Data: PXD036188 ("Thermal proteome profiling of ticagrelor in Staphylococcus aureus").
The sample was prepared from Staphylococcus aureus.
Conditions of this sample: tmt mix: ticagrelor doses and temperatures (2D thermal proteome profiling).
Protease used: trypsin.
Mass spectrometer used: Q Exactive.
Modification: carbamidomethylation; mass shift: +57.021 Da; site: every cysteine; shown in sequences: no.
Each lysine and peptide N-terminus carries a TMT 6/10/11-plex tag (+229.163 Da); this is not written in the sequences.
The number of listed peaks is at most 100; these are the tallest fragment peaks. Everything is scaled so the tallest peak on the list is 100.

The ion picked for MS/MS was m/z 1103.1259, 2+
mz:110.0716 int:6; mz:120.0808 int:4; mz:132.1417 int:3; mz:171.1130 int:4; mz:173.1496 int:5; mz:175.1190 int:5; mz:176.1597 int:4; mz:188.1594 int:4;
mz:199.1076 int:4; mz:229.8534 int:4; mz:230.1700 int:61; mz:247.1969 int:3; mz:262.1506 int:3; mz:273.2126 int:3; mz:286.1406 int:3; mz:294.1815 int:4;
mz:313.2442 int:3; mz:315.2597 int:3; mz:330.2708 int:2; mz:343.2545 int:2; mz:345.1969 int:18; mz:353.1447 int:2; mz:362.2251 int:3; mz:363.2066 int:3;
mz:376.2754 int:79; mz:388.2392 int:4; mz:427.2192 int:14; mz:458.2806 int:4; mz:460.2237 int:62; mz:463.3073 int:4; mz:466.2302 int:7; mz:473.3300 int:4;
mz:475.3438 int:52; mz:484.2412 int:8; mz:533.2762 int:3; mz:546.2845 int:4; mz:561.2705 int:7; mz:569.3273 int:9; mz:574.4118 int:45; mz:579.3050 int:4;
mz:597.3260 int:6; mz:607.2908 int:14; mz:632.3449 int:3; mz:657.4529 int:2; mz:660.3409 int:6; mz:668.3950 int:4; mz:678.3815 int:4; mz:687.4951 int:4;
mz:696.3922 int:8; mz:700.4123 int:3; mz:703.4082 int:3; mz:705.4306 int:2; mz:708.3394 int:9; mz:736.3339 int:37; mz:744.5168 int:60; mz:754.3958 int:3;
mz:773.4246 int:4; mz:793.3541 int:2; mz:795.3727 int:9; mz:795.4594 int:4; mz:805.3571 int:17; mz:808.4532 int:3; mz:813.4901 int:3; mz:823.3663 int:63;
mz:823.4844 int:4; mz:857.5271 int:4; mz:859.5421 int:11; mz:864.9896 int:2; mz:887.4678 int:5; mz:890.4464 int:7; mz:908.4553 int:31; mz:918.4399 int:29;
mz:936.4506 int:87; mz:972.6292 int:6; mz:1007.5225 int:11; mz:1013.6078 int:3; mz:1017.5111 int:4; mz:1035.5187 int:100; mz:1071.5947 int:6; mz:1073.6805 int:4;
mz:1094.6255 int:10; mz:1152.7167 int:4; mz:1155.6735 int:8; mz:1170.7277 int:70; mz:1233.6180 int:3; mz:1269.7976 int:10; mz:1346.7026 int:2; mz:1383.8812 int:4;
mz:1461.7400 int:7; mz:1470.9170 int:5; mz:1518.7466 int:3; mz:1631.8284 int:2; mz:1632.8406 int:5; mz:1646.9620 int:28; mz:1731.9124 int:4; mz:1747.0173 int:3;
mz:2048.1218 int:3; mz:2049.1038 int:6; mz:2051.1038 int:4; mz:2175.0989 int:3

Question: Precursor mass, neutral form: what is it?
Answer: The m/z less the proton mass (1.00728), all multiplied by 2, is 2204.237 Da.

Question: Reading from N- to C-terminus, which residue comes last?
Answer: K, lysine.

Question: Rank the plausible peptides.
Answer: DDFESLVPTLN(deam)GIVVK (confidence 99%)

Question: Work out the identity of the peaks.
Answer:
mz,ion
120.0808,immonium F
171.1130,internal GI
199.1076,internal PT
230.1700,cleaved tag
286.1406,internal LN(deam)G
345.1969,b1
376.2754,y1
427.2192,internal PTLN(deam)
460.2237,b2
475.3438,y2
484.2412,internal PTLN(deam)G
574.4118,y3
597.3260,internal PTLN(deam)GI
607.2908,b3
687.4951,y4
708.3394,a4
736.3339,b4
744.5168,y5
795.3727,a5
805.3571,b5-H2O
823.3663,b5
859.5421,y6
908.4553,a6
918.4399,b6-H2O
936.4506,b6
972.6292,y7
1007.5225,a7
1017.5111,b7-H2O
1035.5187,b7
1073.6805,y8
1152.7167,y9-H2O
1170.7277,y9
1233.6180,b9
1269.7976,y10
1346.7026,b10
1461.7400,b11
1518.7466,b12
1631.8284,b13

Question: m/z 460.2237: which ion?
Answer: The ion at m/z 460.2237 is b2, corresponding to the first 2 residues (DD), charge 1+.

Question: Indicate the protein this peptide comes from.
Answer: Carbamoyl phosphate synthase small chain (carA, P63729), residues 68 to 83.

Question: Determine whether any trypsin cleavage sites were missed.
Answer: It has none.